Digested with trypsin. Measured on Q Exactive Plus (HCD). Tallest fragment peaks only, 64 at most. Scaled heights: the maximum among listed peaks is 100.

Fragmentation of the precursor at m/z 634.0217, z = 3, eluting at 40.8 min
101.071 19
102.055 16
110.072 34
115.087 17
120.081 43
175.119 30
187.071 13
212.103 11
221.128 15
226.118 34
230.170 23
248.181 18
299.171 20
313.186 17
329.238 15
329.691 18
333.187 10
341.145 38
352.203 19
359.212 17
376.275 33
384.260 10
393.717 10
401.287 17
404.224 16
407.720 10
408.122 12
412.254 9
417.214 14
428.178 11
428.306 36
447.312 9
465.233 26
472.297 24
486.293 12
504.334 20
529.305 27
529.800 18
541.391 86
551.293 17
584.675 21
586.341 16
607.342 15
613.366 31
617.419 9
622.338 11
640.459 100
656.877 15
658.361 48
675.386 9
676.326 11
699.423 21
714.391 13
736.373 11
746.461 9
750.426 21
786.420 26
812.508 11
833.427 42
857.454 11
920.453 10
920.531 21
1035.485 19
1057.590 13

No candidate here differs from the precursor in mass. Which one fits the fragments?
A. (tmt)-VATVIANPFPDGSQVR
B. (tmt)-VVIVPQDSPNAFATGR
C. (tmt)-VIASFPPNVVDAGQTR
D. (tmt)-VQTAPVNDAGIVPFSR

It's B: (tmt)-VVIVPQDSPNAFATGR. The b and y ion matches total 3 for A, 13 for B, 4 for C and 3 for D.

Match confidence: 0.99
Annotated peaks: 101.07 = imm(Q), 120.08 = imm(F), 175.12 = y1, 230.17 = cleaved tag, 329.24 = b1, 333.19 = y3, 341.15 = int PQD, 404.22 = y4, 417.21 = y8^2, 428.18 = int PQDS, 428.31 = b2, 541.39 = b3, 551.29 = y5, 640.46 = b4, 736.37 = y7, 833.43 = y8, 920.45 = y9, 1035.49 = y10
Probably co-isolated: (tmt)-GAVEIINTEELQK(tmt), charge 3, m/z 634.70; its peaks: 376.28 = y1, 504.33 = y2, 586.34 = b4, 617.42 = y3, 699.42 = b5, 746.46 = y4, 812.51 = b6